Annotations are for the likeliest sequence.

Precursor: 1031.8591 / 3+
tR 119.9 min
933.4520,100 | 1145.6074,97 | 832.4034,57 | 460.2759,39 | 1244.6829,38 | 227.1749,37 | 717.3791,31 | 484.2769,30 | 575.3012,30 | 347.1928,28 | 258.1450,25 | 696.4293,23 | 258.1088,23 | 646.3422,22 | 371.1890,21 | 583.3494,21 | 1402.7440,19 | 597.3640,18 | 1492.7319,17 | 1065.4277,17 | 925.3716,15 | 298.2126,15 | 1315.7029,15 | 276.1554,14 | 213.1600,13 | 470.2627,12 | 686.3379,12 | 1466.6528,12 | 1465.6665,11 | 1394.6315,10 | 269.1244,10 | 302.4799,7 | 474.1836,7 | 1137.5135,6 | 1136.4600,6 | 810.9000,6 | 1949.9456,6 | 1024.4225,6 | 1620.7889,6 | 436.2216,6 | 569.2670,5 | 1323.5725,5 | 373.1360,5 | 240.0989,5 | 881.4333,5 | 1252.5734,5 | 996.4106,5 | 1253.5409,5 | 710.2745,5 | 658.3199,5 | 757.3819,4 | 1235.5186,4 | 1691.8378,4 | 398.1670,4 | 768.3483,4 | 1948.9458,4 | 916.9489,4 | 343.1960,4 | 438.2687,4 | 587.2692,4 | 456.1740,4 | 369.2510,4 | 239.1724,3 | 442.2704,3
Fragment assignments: 213.16 -> internal-LV, 227.17 -> b2, 240.10 -> internal-EQ-H2O, 258.11 -> internal-EQ, 258.15 -> y2-H2O, 276.16 -> y2, 298.21 -> b3, 347.19 -> y3, 369.25 -> b4, 373.14 -> internal-DEQ, 442.27 -> y4-H2O, 460.28 -> y4, 484.28 -> b5, 575.30 -> y5, 597.36 -> b6, 646.34 -> y6, 696.43 -> b7, 717.38 -> y7, 810.90 -> b15++, 832.40 -> y8, 916.95 -> b18-NH3++, 933.45 -> y9, 1145.61 -> y11, 1244.68 -> y12, 1315.70 -> y13, 1402.74 -> y14, 1492.73 -> b14, 1620.79 -> b15, 1691.84 -> b16, 1948.95 -> b19, 1949.95 -> b19 M+1
Sequence: LIAADLVSQAEHDEQASAVLVTDAADLAEK
Estimated probability: 0.99
Mods: none
Molecular formula: C132H217N35O50
Intensity explained: 74%
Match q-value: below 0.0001

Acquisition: Sample: Microbacterium sp. The protease here was trypsin. Note that the instrument was Q Exactive HF.